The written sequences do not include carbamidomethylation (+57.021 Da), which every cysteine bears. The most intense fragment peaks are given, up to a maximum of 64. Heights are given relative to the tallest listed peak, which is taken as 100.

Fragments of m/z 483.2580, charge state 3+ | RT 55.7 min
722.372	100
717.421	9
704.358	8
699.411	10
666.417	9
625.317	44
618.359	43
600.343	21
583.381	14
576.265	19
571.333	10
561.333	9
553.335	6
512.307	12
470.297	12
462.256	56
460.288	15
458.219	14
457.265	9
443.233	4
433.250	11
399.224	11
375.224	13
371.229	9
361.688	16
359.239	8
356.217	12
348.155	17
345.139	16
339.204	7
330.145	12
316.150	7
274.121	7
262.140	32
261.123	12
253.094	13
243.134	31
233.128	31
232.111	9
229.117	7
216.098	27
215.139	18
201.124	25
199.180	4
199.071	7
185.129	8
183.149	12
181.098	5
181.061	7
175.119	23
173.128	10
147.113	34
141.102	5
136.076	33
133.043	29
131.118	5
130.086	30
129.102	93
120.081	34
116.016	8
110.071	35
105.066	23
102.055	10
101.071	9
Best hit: SQEILCVGTTALR
Probability correct: 99%
Modified residues: only the fixed ones; Formula: C60H106N18O21S; Calculated mass: 1446.7501 Da; Precursor error: +1.5 ppm; Share of listed intensity explained: 21%; Bonds covered: 9 of 12; Source protein: S-adenosylmethionine:tRNA ribosyltransferase-isomerase (queA, O25702); Taxon: Helicobacter pylori; Neutral mass: 1446.752 Da; Order not fixed by the main ion series: S1-Q2, L5-C6, A11-L12
Fragment ions:
* 101.071 = Q immonium
* 102.055 = E immonium
* 133.043 = C(cam) immonium
* 175.119 = y1
* 199.071 = b2-NH3
* 216.098 = b2
* 345.139 = b3
* 359.239 = y3
* 458.219 = b4
* 460.288 = y4
* 561.333 = y5
* 600.343 = y6-H2O
* 618.359 = y6
* 699.411 = y7-H2O
* 717.421 = y7

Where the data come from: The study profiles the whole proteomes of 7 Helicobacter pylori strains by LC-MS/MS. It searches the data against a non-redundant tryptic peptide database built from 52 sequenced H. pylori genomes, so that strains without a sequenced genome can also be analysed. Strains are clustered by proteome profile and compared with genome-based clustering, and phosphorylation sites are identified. enzyme=trypsin.